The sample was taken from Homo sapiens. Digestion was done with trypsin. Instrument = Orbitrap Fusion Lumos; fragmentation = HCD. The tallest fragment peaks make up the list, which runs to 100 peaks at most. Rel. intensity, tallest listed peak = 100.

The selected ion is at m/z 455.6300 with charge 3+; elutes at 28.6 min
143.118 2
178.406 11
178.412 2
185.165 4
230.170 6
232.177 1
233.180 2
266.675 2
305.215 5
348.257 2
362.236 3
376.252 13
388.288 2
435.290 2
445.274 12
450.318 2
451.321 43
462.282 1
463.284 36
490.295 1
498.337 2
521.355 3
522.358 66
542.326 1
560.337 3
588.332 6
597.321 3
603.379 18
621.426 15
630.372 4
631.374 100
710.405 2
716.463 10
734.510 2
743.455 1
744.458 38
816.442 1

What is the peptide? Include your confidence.
1. [TMTpro]-ASPALVAK[TMTpro], 99%

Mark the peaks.
- 451.321: y1
- 522.358: y2
- 621.426: y3
- 734.510: y4
- 376.252: b1
- 463.284: b2
- 560.337: b3
- 631.374: b4
- 744.458: b5
- 445.274: b2-H2O
- 542.326: b3-H2O
- 348.257: a1
- 435.290: a2
- 603.379: a4
- 716.463: a5
- 305.215: intact tag